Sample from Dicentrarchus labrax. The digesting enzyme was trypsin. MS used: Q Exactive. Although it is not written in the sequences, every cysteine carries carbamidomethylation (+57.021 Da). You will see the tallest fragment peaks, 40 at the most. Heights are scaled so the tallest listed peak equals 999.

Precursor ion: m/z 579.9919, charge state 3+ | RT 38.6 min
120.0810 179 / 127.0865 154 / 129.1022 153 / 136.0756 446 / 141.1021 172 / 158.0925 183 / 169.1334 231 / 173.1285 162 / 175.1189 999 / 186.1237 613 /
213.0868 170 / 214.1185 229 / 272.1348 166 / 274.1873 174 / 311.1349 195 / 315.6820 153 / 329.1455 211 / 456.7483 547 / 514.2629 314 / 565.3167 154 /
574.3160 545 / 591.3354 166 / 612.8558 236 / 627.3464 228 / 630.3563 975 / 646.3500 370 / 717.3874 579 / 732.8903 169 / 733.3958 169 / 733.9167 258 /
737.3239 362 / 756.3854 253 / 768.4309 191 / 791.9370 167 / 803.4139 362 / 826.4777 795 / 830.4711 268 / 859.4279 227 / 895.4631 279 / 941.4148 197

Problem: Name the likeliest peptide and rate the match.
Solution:
1. RDLEIERPVPGTTVR 99%

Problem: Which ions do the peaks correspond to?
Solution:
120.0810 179 none / 127.0865 154 none / 129.1022 153 none / 136.0756 446 none / 141.1021 172 none / 158.0925 183 y1-NH3 / 169.1334 231 none / 173.1285 162 none / 175.1189 999 y1 / 186.1237 613 none /
213.0868 170 none / 214.1185 229 none / 272.1348 166 b2 / 274.1873 174 y2 / 311.1349 195 none / 315.6820 153 y6^2+ / 329.1455 211 none / 456.7483 547 b7^2+ / 514.2629 314 b4 / 565.3167 154 none /
574.3160 545 precursor-NH3^3+ / 591.3354 166 none / 612.8558 236 y11^2+ / 627.3464 228 b5 / 630.3563 975 y6 / 646.3500 370 none / 717.3874 579 none / 732.8903 169 b13^2+ / 733.3958 169 b13^2+ iso1 / 733.9167 258 y13^2+ /
737.3239 362 none / 756.3854 253 b6 / 768.4309 191 none / 791.9370 167 none / 803.4139 362 none / 826.4777 795 y8 / 830.4711 268 none / 859.4279 227 none / 895.4631 279 b7-NH3 / 941.4148 197 none

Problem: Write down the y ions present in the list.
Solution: y1, y2, y6, y8, y11 and y13.

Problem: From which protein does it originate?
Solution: N-myc downstream regulated 1a (ndrg1a, A0A8C4I191), residues 339 to 353.

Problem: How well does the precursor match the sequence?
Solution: Calc. m/z 579.9917, error +0.3 ppm.

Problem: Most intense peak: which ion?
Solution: The identity of the m/z 175.1189 peak is y1: the last residue (R), charge 1+.